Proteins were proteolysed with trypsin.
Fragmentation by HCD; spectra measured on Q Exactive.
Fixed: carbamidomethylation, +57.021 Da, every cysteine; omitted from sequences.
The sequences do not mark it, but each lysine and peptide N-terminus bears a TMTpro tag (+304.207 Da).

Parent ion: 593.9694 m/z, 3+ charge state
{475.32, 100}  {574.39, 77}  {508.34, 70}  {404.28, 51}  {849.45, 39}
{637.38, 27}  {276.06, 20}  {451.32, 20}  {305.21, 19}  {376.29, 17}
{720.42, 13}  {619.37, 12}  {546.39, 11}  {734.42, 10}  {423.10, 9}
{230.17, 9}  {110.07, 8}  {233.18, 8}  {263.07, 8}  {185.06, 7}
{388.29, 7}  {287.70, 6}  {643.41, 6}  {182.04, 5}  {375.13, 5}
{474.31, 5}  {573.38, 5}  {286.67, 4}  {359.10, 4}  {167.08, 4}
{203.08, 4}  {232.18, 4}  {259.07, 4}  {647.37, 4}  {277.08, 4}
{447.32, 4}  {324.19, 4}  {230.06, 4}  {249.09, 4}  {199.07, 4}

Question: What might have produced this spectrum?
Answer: VAVCDM[Oxidation]M[Oxidation]EGK
How sure: 0.99

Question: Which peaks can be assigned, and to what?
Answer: 475.32 b_2; 574.39 b_3; 508.34 y_2; 404.28 b_1; 849.45 b_5; 637.38 y_3; 276.06 internal CD; 451.32 y_1; 305.21 cleaved tag; 376.29 a_1; 720.42 y_4-CH4SO; 619.37 y_3-H2O; 546.39 a_3; 734.42 b_4; 423.10 internal CDM[Oxidation]; 263.07 internal DM[Oxidation]; 375.13 internal VCD; 259.07 internal M[Oxidation]E-H2O; 277.08 internal M[Oxidation]E; 447.32 a_2; 249.09 internal M[Oxidation]E-CO

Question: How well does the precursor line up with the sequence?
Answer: The calculated m/z equals 593.9693; accordingly, the error equals +0.1 ppm.

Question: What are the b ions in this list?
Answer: b1, b2, b3, b4 and b5.

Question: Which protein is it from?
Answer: Ubiquitin-conjugating enzyme E2 Z (UBE2Z, Q9H832), residues 251 to 260.